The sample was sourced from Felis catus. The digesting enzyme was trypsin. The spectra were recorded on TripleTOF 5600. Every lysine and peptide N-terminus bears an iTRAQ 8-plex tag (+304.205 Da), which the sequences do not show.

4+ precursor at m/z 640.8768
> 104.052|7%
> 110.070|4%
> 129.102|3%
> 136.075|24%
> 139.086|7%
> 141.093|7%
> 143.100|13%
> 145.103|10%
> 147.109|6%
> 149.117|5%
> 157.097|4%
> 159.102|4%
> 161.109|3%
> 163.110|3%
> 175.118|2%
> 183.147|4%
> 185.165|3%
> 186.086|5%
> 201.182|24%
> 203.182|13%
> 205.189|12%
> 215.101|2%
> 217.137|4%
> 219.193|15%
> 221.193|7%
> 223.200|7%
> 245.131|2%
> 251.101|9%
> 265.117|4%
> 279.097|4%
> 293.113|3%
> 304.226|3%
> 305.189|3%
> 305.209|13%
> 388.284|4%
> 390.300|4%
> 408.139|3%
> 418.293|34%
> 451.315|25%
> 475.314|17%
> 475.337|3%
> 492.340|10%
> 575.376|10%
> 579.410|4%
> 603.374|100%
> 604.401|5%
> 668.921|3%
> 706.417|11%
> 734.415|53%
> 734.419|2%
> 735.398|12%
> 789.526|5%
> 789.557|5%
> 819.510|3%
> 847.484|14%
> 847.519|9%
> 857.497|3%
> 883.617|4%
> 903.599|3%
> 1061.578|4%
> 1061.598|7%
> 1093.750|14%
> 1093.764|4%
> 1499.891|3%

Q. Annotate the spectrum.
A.
ion	m/z
y1 +K	451.315
y2 +K	883.617
y4 +PL	1093.750
y5 2+ +N	604.401
y6 2+ +E	668.921
y7 +Y	1499.891
y9 2+ +VD	857.497
b1 +L	418.293
b2 +G	475.314
b3 +Q	603.374
b4 +M	734.419
b7 +IVD	1061.598
a1	390.300
a3	575.376
a4	706.417
internal GQ	186.086
internal VD	215.101
internal MI-CO	217.137
internal MI	245.131
internal DY-CO	251.101
internal YE-CO	265.117
internal DY	279.097
internal YE	293.113
internal DYE	408.139
imm(M)	104.052
imm(Y)	136.075
cleaved tag	305.209

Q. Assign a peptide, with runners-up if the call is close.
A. LGQMIVDYENPLKK (99%)

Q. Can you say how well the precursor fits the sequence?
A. Using the theoretical m/z of 640.8788, one obtains an error of -3.2 ppm.